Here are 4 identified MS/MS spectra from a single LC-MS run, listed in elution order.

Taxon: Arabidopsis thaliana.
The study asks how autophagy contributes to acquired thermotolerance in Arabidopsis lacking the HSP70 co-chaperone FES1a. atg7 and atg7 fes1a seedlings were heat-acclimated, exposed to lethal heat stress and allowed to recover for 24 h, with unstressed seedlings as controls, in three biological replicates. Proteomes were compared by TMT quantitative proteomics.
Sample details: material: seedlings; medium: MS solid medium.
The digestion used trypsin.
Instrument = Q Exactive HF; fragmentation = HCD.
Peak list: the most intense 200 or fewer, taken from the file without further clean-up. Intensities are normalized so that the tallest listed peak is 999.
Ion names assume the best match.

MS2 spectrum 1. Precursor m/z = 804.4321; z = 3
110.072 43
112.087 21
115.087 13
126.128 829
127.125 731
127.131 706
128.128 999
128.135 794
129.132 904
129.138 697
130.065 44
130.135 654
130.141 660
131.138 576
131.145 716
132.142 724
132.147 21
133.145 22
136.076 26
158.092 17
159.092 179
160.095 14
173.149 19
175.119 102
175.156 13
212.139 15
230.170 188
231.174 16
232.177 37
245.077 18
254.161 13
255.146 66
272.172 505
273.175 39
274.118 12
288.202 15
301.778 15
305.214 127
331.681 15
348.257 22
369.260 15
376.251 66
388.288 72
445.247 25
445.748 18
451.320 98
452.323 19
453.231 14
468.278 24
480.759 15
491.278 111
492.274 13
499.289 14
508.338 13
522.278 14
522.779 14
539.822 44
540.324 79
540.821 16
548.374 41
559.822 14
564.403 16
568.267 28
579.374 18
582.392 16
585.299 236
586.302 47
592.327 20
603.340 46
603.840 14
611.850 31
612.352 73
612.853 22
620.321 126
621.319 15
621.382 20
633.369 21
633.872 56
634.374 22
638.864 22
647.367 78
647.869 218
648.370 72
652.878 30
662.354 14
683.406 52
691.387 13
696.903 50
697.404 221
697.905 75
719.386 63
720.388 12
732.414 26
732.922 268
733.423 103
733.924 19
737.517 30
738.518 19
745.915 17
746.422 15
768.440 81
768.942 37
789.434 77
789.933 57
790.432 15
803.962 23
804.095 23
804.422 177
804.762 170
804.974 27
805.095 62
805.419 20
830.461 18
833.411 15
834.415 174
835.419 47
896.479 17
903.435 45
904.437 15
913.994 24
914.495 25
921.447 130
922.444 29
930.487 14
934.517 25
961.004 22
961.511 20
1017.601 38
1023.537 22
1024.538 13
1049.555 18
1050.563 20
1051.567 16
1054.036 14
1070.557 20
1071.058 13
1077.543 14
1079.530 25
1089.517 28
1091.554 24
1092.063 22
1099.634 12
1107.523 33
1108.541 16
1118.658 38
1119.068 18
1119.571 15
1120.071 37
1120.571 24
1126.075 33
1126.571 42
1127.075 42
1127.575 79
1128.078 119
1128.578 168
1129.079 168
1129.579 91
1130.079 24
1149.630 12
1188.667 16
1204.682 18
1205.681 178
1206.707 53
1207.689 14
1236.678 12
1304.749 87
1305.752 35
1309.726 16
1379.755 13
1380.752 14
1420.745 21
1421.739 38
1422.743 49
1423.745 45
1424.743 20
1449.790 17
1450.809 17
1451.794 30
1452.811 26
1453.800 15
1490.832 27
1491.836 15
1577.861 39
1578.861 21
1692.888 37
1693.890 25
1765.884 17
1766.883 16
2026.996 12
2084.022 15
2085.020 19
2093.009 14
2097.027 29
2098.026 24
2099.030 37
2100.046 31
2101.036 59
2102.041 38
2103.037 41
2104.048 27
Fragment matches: 175.119 is y1 | 272.172 is y2 | 585.299 is y5 | 1017.601 is y6 | 1118.658 is y7 | 559.822 is y7++ | 1205.681 is y8 | 603.340 is y8++ | 1304.749 is y9 | 652.878 is y9++ | 1490.832 is y10 | 745.915 is y10++ | 1577.861 is y11 | 789.434 is y11++ | 1692.888 is y12 | 896.479 is y13++ | 961.004 is y14++ | 376.251 is b1 | 491.278 is b2 | 620.321 is b3 | 719.386 is b4 | 834.415 is b5 | 921.447 is b6 | 1107.523 is b7 | 913.994 is b11++ | 1070.557 is b14++ | 158.092 is y1-NH3 | 254.161 is y2-H2O | 255.146 is y2-NH3 | 568.267 is y5-NH3 | 903.435 is b6-H2O | 1089.517 is b7-H2O | 348.257 is a1 | 592.327 is a3 | 1079.530 is a7 | 804.422 is precursor+++ | 245.077 is internal DE | 274.118 is internal SW | 112.087 is immonium R-NH3 | 159.092 is immonium W | 305.214 is cleaved tag | 126.128 is reporter ion | 127.125 is reporter ion | 127.131 is reporter ion | 128.128 is reporter ion | 128.135 is reporter ion | 129.132 is reporter ion | 129.138 is reporter ion | 130.135 is reporter ion | 130.141 is reporter ion | 131.138 is reporter ion | 131.145 is reporter ion | 132.142 is reporter ion | 132.147 is reporter ion | 133.145 is reporter ion | 160.095 is immonium W 13C | 273.175 is y2 13C | 586.302 is y5 13C | 603.840 is y8++ 13C | 621.319 is b3 13C | 720.388 is b4 13C | 746.422 is y10++ 13C | 789.933 is y11++ 13C | 790.432 is y11++ 13C2 | 804.762 is precursor+++ 13C | 805.095 is precursor+++ 13C2 | 835.419 is b5 13C | 904.437 is b6-H2O 13C | 914.495 is b11++ 13C | 922.444 is b6 13C | 961.511 is y14++ 13C | 1071.058 is b14++ 13C | 1305.752 is y9 13C | 1491.836 is y10 13C | 1578.861 is y11 13C | 1693.890 is y12 13C
Call: (tmtpro)-ADEVDSWVSTK(tmtpro)PSEPR
Reliability: 99%
Alternative assignments: none found
Modified residues: a TMTpro tag on the N-terminus and a TMTpro tag on K11 | Intensity explained: 73% | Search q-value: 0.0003 | Organism: Arabidopsis thaliana

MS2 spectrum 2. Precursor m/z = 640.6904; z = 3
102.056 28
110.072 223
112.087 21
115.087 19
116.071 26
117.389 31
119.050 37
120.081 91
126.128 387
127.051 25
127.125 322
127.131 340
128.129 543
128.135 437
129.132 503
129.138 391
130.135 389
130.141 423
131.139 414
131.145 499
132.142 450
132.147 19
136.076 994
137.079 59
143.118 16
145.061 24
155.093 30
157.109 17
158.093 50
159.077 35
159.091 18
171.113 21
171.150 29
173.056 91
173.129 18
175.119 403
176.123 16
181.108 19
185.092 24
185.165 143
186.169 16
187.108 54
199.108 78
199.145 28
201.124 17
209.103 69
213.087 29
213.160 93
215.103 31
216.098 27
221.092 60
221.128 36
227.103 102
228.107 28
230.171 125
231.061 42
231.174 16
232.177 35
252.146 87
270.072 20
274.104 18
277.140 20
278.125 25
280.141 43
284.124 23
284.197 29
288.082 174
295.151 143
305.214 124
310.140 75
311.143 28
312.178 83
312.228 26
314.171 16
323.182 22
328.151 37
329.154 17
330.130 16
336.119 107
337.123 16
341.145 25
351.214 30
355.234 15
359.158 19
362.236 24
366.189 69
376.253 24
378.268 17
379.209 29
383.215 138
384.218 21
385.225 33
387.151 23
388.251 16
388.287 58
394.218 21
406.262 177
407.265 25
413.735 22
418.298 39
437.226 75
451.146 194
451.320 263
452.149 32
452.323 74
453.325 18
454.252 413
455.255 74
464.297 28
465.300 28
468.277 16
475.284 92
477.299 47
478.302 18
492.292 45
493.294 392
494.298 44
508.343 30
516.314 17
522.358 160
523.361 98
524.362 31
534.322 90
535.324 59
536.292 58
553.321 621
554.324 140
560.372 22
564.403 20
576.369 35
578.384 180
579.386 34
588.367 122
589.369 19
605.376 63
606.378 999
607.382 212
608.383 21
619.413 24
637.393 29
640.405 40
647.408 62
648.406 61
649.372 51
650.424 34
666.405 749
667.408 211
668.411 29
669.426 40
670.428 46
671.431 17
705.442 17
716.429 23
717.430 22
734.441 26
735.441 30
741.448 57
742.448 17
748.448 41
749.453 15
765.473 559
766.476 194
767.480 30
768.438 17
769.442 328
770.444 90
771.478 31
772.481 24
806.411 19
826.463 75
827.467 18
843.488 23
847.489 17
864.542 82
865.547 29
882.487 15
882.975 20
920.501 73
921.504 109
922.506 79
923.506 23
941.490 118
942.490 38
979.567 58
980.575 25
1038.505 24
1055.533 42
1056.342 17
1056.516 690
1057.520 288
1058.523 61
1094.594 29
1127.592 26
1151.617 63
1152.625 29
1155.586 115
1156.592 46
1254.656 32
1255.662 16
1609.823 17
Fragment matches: 175.119 is y1 | 312.178 is y2 | 383.215 is y3 | 454.252 is y4 | 553.321 is y5 | 666.405 is y6 | 765.473 is y7 | 864.542 is y8 | 979.567 is y9 | 1094.594 is y10 | 1151.617 is y11 | 406.262 is b1 | 493.294 is b2 | 606.378 is b3 | 769.442 is b4 | 826.463 is b5 | 941.490 is b6 | 1056.516 is b7 | 1155.586 is b8 | 1254.656 is b9 | 157.109 is y1-H2O | 158.093 is y1-NH3 | 295.151 is y2-NH3 | 366.189 is y3-NH3 | 437.226 is y4-NH3 | 536.292 is y5-NH3 | 649.372 is y6-NH3 | 748.448 is y7-NH3 | 475.284 is b2-H2O | 588.367 is b3-H2O | 1038.505 is b7-H2O | 378.268 is a1 | 578.384 is a3 | 741.448 is a4 | 1127.592 is a8 | 143.118 is internal VA-CO | 145.061 is internal GD-CO | 171.113 is internal VA | 171.150 is internal VV-CO | 173.056 is internal GD | 173.129 is internal SL-CO | 181.108 is internal AH-CO | 185.165 is internal VI-CO | 187.108 is internal DV-CO | 199.145 is internal VV | 201.124 is internal SL | 209.103 is internal AH | 213.160 is internal VI | 215.103 is internal DV | 221.092 is internal YG | 231.061 is internal DD | 280.141 is internal AAH | 284.197 is internal IVA | 288.082 is internal GDD | 312.228 is internal VVI | 314.171 is internal DVV | 330.130 is internal DDV | 336.119 is internal YGD | 355.234 is internal IVAA | 379.209 is internal VAAH | 387.151 is internal GDDV | 451.146 is internal YGDD | 110.072 is immonium H | 112.087 is immonium R-NH3 | 136.076 is immonium Y | 305.214 is cleaved tag | 126.128 is reporter ion | 127.125 is reporter ion | 127.131 is reporter ion | 128.129 is reporter ion | 128.135 is reporter ion | 129.132 is reporter ion | 129.138 is reporter ion | 130.135 is reporter ion | 130.141 is reporter ion | 131.139 is reporter ion | 131.145 is reporter ion | 132.142 is reporter ion | 132.147 is reporter ion | 137.079 is immonium Y 13C | 176.123 is y1 13C | 186.169 is internal VI-CO 13C | 337.123 is internal YGD 13C | 384.218 is y3 13C | 407.265 is b1 13C | 452.149 is internal YGDD 13C | 455.255 is y4 13C | 494.298 is b2 13C | 554.324 is y5 13C | 579.386 is a3 13C | 589.369 is b3-H2O 13C | 607.382 is b3 13C | 608.383 is b3 13C2 | 667.408 is y6 13C | 668.411 is y6 13C2 | 742.448 is a4 13C | 749.453 is y7-NH3 13C | 766.476 is y7 13C | 767.480 is y7 13C2 | 770.444 is b4 13C | 827.467 is b5 13C | 865.547 is y8 13C | 942.490 is b6 13C | 980.575 is y9 13C | 1057.520 is b7 13C | 1058.523 is b7 13C2 | 1152.625 is y11 13C | 1156.592 is b8 13C | 1255.662 is b9 13C
Call: (tmtpro)-TSLYGDDVVIVAAHR
Reliability: 99%
Alternative assignments: none found
Modified residues: a TMTpro tag on the N-terminus | Intensity explained: 82% | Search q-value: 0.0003 | Organism: Arabidopsis thaliana

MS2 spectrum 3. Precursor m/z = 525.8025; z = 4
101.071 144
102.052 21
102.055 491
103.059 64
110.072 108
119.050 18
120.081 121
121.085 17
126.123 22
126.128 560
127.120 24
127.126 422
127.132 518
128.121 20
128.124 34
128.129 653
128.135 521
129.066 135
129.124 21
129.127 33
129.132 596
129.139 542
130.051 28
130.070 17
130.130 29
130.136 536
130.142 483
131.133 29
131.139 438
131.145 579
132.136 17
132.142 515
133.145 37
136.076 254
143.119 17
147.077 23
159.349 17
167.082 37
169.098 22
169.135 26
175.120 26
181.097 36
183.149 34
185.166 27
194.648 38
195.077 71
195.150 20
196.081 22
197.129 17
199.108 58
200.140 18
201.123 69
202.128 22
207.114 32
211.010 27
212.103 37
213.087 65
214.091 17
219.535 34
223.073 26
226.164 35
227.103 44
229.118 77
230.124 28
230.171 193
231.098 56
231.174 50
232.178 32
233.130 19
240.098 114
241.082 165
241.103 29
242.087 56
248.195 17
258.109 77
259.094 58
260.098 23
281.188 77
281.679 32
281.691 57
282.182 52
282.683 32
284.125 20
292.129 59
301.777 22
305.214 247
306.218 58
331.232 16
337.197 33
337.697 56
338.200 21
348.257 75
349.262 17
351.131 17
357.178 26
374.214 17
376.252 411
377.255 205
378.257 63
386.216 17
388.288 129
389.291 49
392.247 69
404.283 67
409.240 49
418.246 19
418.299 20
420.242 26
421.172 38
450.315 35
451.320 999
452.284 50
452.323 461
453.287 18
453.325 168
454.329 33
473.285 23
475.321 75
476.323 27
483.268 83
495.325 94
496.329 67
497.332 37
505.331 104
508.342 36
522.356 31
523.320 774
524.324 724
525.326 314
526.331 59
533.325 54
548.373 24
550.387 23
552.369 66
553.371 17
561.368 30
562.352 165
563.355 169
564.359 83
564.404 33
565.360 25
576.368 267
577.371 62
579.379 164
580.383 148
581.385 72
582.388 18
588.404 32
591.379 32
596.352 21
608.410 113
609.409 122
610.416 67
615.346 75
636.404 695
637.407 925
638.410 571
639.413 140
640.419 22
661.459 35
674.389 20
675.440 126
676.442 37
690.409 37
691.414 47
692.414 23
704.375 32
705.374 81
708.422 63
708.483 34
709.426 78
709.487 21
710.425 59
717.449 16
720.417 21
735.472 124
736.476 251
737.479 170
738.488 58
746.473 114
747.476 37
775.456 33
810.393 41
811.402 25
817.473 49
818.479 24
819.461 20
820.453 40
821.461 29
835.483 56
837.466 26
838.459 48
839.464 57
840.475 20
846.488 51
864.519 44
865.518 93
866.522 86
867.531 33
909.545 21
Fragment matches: 451.320 is y1 | 226.164 is y1++ | 552.369 is y2 | 835.483 is y5 | 418.246 is y5++ | 392.247 is b1 | 505.331 is b2 | 576.368 is b3 | 675.440 is b4 | 746.473 is b5 | 909.545 is b6 | 591.379 is y3-H2O | 720.417 is y4-H2O | 817.473 is y5-H2O | 409.240 is y5-H2O++ | 704.375 is y10-H2O++ | 548.373 is a3 | 284.125 is internal PEG | 357.178 is internal QEV | 421.172 is internal YQE | 101.071 is immonium Q | 102.055 is immonium E | 136.076 is immonium Y | 305.214 is cleaved tag | 126.123 is reporter ion | 126.128 is reporter ion | 127.120 is reporter ion | 127.126 is reporter ion | 127.132 is reporter ion | 128.124 is reporter ion | 128.129 is reporter ion | 128.135 is reporter ion | 129.124 is reporter ion | 129.127 is reporter ion | 129.132 is reporter ion | 129.139 is reporter ion | 130.130 is reporter ion | 130.136 is reporter ion | 130.142 is reporter ion | 131.133 is reporter ion | 131.139 is reporter ion | 131.145 is reporter ion | 132.136 is reporter ion | 132.142 is reporter ion | 133.145 is reporter ion | 103.059 is immonium E 13C | 306.218 is cleaved tag 13C | 452.323 is y1 13C | 453.325 is y1 13C2 | 454.329 is y1 13C3 | 553.371 is y2 13C | 577.371 is b3 13C | 676.442 is b4 13C | 747.476 is b5 13C | 818.479 is y5-H2O 13C
Call: (tmtpro)-SLAVAYQEVPEGTK(tmtpro)
Reliability: 99%
Alternative assignments: none found
Modified residues: a TMTpro tag on the N-terminus and a TMTpro tag on K14 | Intensity explained: 48% | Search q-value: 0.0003 | Organism: Arabidopsis thaliana
Likely interfering peptide: (tmtpro)-AFLVEEQK(tmtpro) (3+), giving 523.320 is b2 | 579.379 is y2 | 636.404 is b3 | 708.422 is y3 | 735.472 is b4 | 837.466 is y4 | 864.519 is b5

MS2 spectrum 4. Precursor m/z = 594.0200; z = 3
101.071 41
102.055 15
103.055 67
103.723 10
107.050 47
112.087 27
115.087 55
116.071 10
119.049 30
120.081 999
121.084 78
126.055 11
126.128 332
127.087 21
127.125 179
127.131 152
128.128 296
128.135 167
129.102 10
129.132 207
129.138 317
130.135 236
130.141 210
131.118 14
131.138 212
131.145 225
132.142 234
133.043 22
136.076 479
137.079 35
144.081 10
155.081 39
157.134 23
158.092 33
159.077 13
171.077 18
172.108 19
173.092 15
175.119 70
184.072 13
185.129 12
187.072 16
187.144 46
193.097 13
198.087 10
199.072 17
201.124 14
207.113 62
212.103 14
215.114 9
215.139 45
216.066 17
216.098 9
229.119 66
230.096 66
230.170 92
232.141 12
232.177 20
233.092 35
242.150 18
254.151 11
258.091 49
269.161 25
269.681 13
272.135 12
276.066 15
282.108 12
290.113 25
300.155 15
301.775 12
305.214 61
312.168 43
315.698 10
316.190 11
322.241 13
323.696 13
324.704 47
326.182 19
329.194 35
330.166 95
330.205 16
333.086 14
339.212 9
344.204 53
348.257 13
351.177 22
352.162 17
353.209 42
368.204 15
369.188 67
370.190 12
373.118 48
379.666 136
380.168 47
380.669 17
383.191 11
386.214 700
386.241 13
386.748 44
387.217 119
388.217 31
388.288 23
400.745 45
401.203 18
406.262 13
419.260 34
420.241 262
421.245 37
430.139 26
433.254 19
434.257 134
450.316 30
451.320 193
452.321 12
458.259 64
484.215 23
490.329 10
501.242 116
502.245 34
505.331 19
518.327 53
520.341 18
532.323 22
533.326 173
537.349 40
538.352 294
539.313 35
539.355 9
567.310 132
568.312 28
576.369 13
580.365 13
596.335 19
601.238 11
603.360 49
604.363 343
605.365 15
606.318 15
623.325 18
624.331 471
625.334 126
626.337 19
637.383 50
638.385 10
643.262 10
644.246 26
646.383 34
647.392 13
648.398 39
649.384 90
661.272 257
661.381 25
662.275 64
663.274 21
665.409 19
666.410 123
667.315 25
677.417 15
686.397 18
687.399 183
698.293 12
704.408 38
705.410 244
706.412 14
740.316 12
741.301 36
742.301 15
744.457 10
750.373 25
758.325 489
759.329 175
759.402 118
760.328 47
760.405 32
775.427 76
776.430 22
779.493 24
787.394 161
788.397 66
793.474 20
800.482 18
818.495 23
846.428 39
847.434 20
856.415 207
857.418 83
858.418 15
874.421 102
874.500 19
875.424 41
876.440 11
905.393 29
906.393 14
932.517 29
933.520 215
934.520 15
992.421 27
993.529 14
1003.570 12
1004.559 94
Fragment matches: 451.320 is y1 | 580.365 is y2 | 637.383 is y3 | 793.474 is y5 | 419.260 is b1 | 518.327 is b2 | 646.383 is b3 | 775.427 is b4 | 874.500 is b5 | 490.329 is a2 | 101.071 is immonium Q | 102.055 is immonium E | 305.214 is cleaved tag | 126.128 is reporter ion | 127.125 is reporter ion | 127.131 is reporter ion | 128.128 is reporter ion | 128.135 is reporter ion | 129.132 is reporter ion | 129.138 is reporter ion | 130.135 is reporter ion | 130.141 is reporter ion | 131.138 is reporter ion | 131.145 is reporter ion | 132.142 is reporter ion | 452.321 is y1 13C | 638.385 is y3 13C | 647.392 is b3 13C | 776.430 is b4 13C
Call: (tmtpro)-NVQEVLGVGEK(tmtpro)
Reliability: 90%
Alternative assignments: none found
Modified residues: a TMTpro tag on the N-terminus and a TMTpro tag on K11 | Intensity explained: 24% | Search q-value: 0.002
Likely interfering peptide: (tmtpro)-DFGYSFPC(cam)DGPGR (3+), giving 175.119 is y1 | 232.141 is y2 | 329.194 is y3 | 386.214 is y4 | 501.242 is y5 | 567.310 is b2 | 624.331 is b3 | 661.272 is y6 | 758.325 is y7 | 787.394 is b4 | 874.421 is b5 | 905.393 is y8 | 992.421 is y9